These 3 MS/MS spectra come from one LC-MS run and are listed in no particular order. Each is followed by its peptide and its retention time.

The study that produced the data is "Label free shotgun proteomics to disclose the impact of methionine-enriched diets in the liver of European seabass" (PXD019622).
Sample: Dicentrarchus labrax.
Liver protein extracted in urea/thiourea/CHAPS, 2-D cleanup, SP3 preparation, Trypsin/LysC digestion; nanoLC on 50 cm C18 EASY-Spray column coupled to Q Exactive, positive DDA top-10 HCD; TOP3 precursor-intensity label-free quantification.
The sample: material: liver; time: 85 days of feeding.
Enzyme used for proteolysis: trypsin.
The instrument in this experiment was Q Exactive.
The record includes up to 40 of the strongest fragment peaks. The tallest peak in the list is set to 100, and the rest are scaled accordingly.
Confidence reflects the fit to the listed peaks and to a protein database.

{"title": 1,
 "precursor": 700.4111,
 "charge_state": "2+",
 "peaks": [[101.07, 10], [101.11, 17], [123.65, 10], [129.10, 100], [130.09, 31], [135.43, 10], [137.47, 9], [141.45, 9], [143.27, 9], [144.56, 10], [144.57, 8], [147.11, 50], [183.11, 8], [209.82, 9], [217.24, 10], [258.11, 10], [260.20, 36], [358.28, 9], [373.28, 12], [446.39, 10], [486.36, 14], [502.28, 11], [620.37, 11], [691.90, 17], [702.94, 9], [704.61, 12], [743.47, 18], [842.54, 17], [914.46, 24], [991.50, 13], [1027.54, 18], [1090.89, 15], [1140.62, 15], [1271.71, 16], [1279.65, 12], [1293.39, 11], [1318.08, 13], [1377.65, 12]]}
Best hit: KAETQVQELLLK (almost certain)
Labelled peaks: [(101.07, "Q immonium"), (101.11, "a1"), (129.10, "y1-18"), (130.09, "y1-17"), (147.11, "y1"), (183.11, "b2-17"), (258.11, "internal QE"), (260.20, "y2"), (373.28, "y3"), (486.36, "y4"), (691.90, "prec-17^2+"), (743.47, "y6"), (842.54, "y7"), (914.46, "b8"), (1027.54, "b9"), (1140.62, "b10")]
RT: 60.0 min

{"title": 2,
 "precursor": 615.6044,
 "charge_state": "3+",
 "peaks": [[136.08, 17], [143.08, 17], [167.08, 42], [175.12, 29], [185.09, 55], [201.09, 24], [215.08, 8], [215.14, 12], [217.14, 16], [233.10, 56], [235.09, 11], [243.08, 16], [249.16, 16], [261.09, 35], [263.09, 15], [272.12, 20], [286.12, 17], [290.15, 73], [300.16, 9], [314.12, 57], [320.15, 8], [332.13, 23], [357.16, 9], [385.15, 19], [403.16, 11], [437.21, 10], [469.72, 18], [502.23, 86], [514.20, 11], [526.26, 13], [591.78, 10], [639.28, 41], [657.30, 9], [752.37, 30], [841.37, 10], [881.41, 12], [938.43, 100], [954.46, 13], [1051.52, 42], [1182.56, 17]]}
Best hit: EMAAEMMIGELHPDDR (almost certain)
Labelled peaks: [(143.08, "internal AA"), (175.12, "y1"), (201.09, "internal AE"), (233.10, "a2"), (235.09, "internal MM-28"), (243.08, "b2-18"), (261.09, "b2"), (263.09, "internal MM"), (272.12, "internal AAE"), (290.15, "y2"), (300.16, "internal IGE"), (314.12, "b3-18"), (320.15, "y5^2+"), (332.13, "b3"), (385.15, "b4-18"), (403.16, "b4"), (437.21, "internal GELH"), (469.72, "y8^2+"), (502.23, "y4"), (514.20, "b5-18"), (526.26, "y9^2+"), (591.78, "y10^2+"), (639.28, "y5"), (657.30, "y11^2+"), (752.37, "y6"), (881.41, "y7"), (938.43, "y8"), (1051.52, "y9"), (1182.56, "y10")]
RT: 96.4 min

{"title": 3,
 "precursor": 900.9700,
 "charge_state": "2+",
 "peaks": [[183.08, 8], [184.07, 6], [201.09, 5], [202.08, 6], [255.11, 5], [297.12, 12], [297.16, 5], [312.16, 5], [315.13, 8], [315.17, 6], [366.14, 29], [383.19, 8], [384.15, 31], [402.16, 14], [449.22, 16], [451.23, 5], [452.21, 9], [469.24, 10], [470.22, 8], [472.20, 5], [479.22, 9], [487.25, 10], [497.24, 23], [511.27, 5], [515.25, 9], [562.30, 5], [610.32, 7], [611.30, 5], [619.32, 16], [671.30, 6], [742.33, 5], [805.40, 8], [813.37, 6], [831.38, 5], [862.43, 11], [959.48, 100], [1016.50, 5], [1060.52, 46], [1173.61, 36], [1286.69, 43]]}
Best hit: EANSIIITPGWGLC(+57.02)AAK (almost certain)
Labelled peaks: [(183.08, "b2-18"), (184.07, "internal NS-18"), (201.09, "b2"), (202.08, "internal NS"), (297.12, "b3-18"), (297.16, "internal NSI-18"), (315.13, "b3"), (315.17, "internal NSI"), (384.15, "b4-18"), (402.16, "b4"), (449.22, "y4"), (487.25, "a5"), (497.24, "b5-18"), (511.27, "internal PGWGL"), (515.25, "b5"), (562.30, "y5"), (610.32, "b6-18"), (611.30, "b6-17"), (619.32, "y6"), (671.30, "internal PGWGLC(+57.02)"), (805.40, "y7"), (862.43, "y8"), (959.48, "y9"), (1060.52, "y10"), (1173.61, "y11"), (1286.69, "y12")]
RT: 114.6 min